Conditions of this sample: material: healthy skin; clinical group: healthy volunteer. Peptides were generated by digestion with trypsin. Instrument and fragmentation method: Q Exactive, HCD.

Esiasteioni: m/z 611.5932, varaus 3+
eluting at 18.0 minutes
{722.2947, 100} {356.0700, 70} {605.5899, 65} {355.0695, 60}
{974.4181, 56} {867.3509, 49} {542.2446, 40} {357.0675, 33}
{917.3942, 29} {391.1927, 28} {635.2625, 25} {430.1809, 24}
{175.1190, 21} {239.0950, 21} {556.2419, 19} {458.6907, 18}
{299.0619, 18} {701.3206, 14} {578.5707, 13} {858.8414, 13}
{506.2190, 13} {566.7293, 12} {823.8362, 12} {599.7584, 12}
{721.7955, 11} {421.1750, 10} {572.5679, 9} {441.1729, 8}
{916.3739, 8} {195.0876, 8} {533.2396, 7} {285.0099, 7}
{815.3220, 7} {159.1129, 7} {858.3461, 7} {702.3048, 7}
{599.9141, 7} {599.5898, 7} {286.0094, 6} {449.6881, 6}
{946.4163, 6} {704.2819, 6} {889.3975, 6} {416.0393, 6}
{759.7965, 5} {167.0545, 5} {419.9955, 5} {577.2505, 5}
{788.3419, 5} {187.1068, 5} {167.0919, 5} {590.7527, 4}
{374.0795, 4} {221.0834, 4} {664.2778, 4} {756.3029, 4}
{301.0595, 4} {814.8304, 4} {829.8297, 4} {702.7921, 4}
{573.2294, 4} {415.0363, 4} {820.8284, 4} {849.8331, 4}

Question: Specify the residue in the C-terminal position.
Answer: Arginine, written R.

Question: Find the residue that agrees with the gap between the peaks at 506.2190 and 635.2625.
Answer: Delta = 129.0435; match: glutamate (E) (residue mass 129.0426).

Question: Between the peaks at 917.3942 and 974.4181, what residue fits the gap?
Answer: Observed difference: 57.0239. Matching residue: glycine (G). Residue mass: 57.0215.

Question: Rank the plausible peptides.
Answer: VSQDRDSEGHSEDSER, very strong, 99%

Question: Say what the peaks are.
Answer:
y6 722.2947
precursor-H2O+++ 605.5899
b9 974.4181
y15++ 867.3509
b8 917.3942
y3 391.1927
y5 635.2625
y7++ 430.1809
y1 175.1190
b10++ 556.2419
y8++ 458.6907
b6 701.3206
y15+++ 578.5707
y15-NH3++ 858.8414
y4 506.2190
y10++ 566.7293
y14++ 823.8362
b11++ 599.7584
b13++ 721.7955
y7-H2O++ 421.1750
y8 916.3739
int. GH 195.0876
y14-NH3++ 815.3220
a2 159.1129
y15-H2O++ 858.3461
y8-H2O++ 449.6881
a9 946.4163
y6-H2O 704.2819
a8 889.3975
b2 187.1068
int. GH-CO 167.0919
b11-H2O++ 590.7527
b12++ 664.2778
b14-H2O++ 756.3029
y14-H2O++ 814.8304
b15++ 829.8297
b15-H2O++ 820.8284